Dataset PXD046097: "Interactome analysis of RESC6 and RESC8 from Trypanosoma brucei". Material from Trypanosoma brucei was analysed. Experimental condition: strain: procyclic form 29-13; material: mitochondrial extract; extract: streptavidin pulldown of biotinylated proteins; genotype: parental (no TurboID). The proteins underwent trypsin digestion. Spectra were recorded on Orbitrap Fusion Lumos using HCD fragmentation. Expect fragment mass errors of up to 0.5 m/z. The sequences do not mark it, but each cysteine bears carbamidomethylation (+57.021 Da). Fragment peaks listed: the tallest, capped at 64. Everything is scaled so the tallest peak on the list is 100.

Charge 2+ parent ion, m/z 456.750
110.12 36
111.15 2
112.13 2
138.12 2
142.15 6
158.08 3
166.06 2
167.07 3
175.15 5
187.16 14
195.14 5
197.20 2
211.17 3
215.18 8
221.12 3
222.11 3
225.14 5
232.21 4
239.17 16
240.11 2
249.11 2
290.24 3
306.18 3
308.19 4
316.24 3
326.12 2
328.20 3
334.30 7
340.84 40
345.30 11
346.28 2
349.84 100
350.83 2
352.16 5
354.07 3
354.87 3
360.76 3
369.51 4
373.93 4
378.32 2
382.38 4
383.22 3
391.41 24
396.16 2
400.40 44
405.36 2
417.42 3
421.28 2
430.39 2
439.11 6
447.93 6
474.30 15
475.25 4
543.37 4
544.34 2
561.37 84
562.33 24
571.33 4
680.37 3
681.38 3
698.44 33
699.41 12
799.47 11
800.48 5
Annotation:
H immonium: 110.12
y1-NH3: 158.08
y1: 175.15
a2: 187.16
b2-H2O: 197.20
y2: 232.21
y3-NH3: 328.20
b3-H2O: 334.30
y6-H2O 2+: 340.84
y3: 345.30
y6 2+: 349.84
b3: 352.16
y7-H2O 2+: 391.41
y7 2+: 400.40
b4-H2O: 421.28
y4: 474.30
y4 M+1: 475.25
y5-H2O: 543.37
y5: 561.37
y5 M+1: 562.33
y6-H2O: 680.37
y6: 698.44
y6 M+1: 699.41
y7: 799.47
y7 M+1: 800.48
Shortlist:
1) ITHSEIGR (prob. 99%)
Monoisotopic mass: 911.4825 Da; Explained intensity: 78%; Cleavages seen: 7 of 7; Order not shown by the fragments: none